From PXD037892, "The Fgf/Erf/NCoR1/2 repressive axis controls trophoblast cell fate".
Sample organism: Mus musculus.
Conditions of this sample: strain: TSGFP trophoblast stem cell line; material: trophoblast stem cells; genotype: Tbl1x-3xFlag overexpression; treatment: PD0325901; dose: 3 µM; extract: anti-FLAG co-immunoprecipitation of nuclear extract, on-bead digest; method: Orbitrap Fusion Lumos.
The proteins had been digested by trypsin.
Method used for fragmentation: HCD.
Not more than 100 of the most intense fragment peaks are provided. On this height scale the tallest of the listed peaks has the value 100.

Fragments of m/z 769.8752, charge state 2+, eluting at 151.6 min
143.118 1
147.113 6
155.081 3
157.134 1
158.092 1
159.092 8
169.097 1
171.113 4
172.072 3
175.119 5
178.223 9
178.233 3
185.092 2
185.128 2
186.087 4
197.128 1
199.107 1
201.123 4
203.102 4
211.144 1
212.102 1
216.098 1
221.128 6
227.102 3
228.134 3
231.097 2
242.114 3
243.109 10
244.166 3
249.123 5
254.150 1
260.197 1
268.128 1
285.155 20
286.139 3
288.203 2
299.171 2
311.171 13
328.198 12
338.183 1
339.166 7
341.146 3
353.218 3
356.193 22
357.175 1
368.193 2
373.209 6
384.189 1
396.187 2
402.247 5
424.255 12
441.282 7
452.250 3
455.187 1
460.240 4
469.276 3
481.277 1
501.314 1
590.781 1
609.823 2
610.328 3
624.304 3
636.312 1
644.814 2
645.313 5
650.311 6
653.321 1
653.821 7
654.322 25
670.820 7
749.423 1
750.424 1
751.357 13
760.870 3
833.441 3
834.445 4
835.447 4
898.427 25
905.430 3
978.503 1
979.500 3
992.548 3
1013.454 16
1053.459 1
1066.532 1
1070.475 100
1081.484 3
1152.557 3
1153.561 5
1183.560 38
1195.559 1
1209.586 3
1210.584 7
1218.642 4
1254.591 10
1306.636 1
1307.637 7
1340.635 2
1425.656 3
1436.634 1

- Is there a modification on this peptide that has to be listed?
  Yes, this peptide has methylthio (MMTS) blocking on C10.

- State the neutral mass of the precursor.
  It comes to 1537.736 Da, via (m/z − 1.00728) × 2.

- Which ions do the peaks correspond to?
  y9 at 1070.475 | y10 at 1183.560 | y7 at 898.427 | b4 at 356.193 | b3 at 285.155 | y8 at 1013.454 | y6 at 751.357 | a4 at 328.198 | int GNA at 243.109 | y11 at 1254.591 | b4-NH3 at 339.166 | a5 at 441.282 | int FT-CO at 221.128 | y5 at 650.311 | y1 at 175.119 | int FT at 249.123 | y3 at 402.247 | int NA at 186.087 | b2 at 171.113 | b5-NH3 at 452.250 | b7-NH3 at 624.304 | y13 at 1425.656 | b5 at 469.276 | prec-H2O++ at 760.870 | int GN at 172.072 | int LGD at 286.139 | int NI at 228.134 | int NAL at 299.171 | int AL at 185.128 | y2 at 288.203 | y4 at 501.314 | y1-NH3 at 158.092 | b4-H2O at 338.183 | a2 at 143.118 | int AL-CO at 157.134 | int ALGD at 357.175 | b3-NH3 at 268.128

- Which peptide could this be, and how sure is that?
  * LGNALGDFTC[+45.9877]VNIR: 99%

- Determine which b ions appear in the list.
  b2, b3, b4 and b5.

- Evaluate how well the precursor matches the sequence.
  Calculated m/z 769.8763 implies an error of -1.5 ppm.